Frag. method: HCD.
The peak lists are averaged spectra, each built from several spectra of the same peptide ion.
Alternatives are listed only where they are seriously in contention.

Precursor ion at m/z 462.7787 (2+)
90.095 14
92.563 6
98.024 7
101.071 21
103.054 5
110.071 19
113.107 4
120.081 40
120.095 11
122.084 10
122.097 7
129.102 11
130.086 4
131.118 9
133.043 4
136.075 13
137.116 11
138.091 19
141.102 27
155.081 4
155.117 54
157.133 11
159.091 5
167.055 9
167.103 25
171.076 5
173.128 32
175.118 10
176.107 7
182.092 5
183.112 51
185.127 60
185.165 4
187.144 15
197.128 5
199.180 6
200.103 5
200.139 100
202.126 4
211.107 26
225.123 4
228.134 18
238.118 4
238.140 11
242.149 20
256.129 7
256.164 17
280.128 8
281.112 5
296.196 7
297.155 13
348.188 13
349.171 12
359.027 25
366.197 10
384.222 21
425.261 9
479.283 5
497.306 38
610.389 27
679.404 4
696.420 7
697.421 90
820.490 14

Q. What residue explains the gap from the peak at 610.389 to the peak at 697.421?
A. Between the peaks lies a gap of 87.032, matching serine (S), for which the residue mass is 87.032.

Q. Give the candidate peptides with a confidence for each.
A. {"NLSLLQAR(+10)": "99%"}

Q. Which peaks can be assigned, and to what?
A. 200.139 = a2, 697.421 = y6, 185.127 = y1, 497.306 = y4, 610.389 = y5, 211.107 = b2-NH3, 384.222 = y3, 101.071 = Q immonium, 228.134 = b2, 256.164 = y2, 297.155 = b3-H2O, 679.404 = y6-H2O

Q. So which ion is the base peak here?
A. Ion a2 is the peak at m/z 200.139: the first 2 residues (NL), charge 1+, minus CO.

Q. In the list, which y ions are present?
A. y1, y2, y3, y4, y5 and y6.